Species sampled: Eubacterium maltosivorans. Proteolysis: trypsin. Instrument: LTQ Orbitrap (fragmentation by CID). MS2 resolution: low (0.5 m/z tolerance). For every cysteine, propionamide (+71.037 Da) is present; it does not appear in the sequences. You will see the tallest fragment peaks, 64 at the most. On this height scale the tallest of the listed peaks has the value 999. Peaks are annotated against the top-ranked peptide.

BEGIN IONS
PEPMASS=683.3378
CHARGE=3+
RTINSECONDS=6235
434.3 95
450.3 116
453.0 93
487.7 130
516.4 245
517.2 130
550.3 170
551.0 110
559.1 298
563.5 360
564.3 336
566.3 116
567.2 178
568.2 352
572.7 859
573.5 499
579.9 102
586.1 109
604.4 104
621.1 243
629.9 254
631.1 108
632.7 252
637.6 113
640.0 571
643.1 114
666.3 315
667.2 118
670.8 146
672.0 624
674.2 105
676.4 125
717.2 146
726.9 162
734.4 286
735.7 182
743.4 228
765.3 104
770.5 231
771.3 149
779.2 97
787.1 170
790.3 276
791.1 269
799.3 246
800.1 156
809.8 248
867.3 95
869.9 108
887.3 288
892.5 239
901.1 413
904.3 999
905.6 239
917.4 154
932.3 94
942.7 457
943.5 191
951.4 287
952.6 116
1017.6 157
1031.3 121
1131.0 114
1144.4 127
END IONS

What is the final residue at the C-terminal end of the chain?
K, that is, lysine.

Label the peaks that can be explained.
434.3 = y3; 676.4 = y5; 790.3 = y6; 904.3 = y7; 1017.6 = y8; 566.3 = y9²⁺; 640.0 = y10²⁺; 917.4 = b9; 1031.3 = b10; 516.4 = b10²⁺; 1144.4 = b11; 572.7 = b11²⁺; 629.9 = b12²⁺; 743.4 = b14²⁺; 901.1 = b16²⁺; 887.3 = y7-NH3; 567.2 = b6-H2O; 942.7 = b17-H2O²⁺

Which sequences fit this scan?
{"AGHYGVGQFNINNLEWTK": 0.99}

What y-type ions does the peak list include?
y3, y5, y6, y7, y8, y9 and y10.